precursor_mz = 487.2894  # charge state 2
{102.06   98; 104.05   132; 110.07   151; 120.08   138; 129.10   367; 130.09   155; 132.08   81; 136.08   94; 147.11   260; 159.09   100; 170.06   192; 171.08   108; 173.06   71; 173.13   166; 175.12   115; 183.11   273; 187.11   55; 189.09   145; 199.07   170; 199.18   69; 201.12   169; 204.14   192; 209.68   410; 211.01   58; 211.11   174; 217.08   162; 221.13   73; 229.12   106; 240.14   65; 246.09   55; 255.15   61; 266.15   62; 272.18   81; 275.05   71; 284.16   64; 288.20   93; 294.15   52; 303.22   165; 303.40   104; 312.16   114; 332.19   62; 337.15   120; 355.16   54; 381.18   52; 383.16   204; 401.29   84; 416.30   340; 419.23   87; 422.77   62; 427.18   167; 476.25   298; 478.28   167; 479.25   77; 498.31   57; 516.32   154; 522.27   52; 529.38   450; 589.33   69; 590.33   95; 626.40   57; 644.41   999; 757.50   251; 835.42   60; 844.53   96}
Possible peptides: {"ESIDIIRK": "very strong"}
Mods: none
Elemental formula: C42H76N12O14
Calculated mass: 972.5604 Da
Precursor error: +4.0 ppm
Matched intensity: 53%
Bonds covered: 7 of 7
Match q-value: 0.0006
Source protein: Ornithine aminotransferase, mitochondrial (Oat, Q9VW26)
Species: Drosophila melanogaster
Observed mass: 972.564 Da
Order not shown by the fragments: none
Fragment ions:
{102.06   98 = a1; 104.05   132 = ?; 110.07   151 = ?; 120.08   138 = ?; 129.10   367 = y1-H2O; 130.09   155 = y1-NH3; 132.08   81 = ?; 136.08   94 = ?; 147.11   260 = y1; 159.09   100 = ?; 170.06   192 = ?; 171.08   108 = ?; 173.06   71 = ?; 173.13   166 = SI-CO internal; 175.12   115 = ?; 183.11   273 = SI-H2O internal; 187.11   55 = ?; 189.09   145 = a2; 199.07   170 = b2-H2O; 199.18   69 = ?; 201.12   169 = SI internal; 204.14   192 = ?; 209.68   410 = ?; 211.01   58 = ?; 211.11   174 = ?; 217.08   162 = b2; 221.13   73 = ?; 229.12   106 = ID internal; 240.14   65 = ?; 246.09   55 = ?; 255.15   61 = ?; 266.15   62 = ?; 272.18   81 = ?; 275.05   71 = ?; 284.16   64 = ?; 288.20   93 = ?; 294.15   52 = ?; 303.22   165 = y2; 303.40   104 = ?; 312.16   114 = b3-H2O; 332.19   62 = ?; 337.15   120 = ?; 355.16   54 = ?; 381.18   52 = ?; 383.16   204 = ?; 401.29   84 = ?; 416.30   340 = y3; 419.23   87 = ?; 422.77   62 = y7 2+; 427.18   167 = b4-H2O; 476.25   298 = ?; 478.28   167 = prec-H2O 2+; 479.25   77 = ?; 498.31   57 = DIIR internal; 516.32   154 = ?; 522.27   52 = ?; 529.38   450 = y4; 589.33   69 = ?; 590.33   95 = ?; 626.40   57 = y5-H2O; 644.41   999 = y5; 757.50   251 = y6; 835.42   60 = ?; 844.53   96 = y7}

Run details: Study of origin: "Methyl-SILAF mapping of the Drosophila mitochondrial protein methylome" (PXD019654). Biological source: Drosophila melanogaster. Peptides were generated by digestion with trypsin. MS2 fragmentation method: HCD.